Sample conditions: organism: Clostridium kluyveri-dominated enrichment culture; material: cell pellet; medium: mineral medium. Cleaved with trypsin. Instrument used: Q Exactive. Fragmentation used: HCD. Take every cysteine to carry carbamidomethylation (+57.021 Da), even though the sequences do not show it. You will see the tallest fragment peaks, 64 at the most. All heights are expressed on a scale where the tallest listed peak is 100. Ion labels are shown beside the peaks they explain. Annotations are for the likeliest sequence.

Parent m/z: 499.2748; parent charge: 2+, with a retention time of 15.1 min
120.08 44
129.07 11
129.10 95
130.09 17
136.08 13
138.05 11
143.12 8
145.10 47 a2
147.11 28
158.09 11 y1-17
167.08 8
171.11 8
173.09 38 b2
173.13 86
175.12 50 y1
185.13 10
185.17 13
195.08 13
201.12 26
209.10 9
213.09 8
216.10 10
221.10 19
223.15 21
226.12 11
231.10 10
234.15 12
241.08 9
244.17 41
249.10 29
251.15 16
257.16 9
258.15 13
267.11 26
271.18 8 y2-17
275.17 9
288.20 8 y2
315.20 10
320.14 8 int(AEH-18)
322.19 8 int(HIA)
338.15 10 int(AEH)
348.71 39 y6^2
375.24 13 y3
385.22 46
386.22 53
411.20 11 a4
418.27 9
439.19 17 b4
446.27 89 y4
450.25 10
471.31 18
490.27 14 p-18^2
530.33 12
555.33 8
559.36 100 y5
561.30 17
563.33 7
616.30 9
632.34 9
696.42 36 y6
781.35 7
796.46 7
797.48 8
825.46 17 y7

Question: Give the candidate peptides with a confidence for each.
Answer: TAEHIASLR [firm, 99%]